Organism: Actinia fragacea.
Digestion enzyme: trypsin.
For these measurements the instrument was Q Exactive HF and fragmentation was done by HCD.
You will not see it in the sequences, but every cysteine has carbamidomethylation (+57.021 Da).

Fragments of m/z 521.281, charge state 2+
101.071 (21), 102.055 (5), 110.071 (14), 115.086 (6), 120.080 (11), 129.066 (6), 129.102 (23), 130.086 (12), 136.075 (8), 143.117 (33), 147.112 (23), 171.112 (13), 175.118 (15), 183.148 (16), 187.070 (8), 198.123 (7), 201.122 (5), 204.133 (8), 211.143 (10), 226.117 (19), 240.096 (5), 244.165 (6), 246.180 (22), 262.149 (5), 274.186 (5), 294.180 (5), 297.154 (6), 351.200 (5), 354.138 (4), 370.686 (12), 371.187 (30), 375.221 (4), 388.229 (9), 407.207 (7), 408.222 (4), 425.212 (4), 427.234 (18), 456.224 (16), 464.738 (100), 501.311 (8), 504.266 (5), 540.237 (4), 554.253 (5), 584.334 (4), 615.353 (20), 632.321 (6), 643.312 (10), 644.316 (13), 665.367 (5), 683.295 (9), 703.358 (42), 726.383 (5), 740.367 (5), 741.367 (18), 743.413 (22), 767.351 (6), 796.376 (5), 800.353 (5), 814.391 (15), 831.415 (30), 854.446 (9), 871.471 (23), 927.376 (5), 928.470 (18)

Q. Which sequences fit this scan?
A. LPQAQEEVK
Confidence in the match: firm, 99%

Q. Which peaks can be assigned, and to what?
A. 101.07 imm Q; 102.06 imm E; 129.10 y1-H2O; 130.09 y1-NH3; 147.11 y1; 183.15 a2; 198.12 internal PQ-CO; 211.14 b2; 226.12 internal PQ; 246.18 y2; 297.15 internal PQA; 375.22 y3; 407.21 y7-H2O(2+); 425.21 internal PQAQ; 456.22 y8-NH3(2+); 464.74 y8(2+); 504.27 y4; 554.25 internal PQAQE; 632.32 y5; 683.30 internal PQAQEE; 703.36 y6; 796.38 b7; 814.39 y7-NH3; 831.42 y7; 928.47 y8

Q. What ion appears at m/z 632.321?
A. The ion y5 gives the peak at m/z 632.321; it corresponds to the last 5 residues (QEEVK), charge 1+.

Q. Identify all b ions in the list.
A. b2 and b7.

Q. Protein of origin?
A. Sorting nexin-2 (LOC116297462, A0A6P8IA27, Actinia tenebrosa), residues 417 to 425.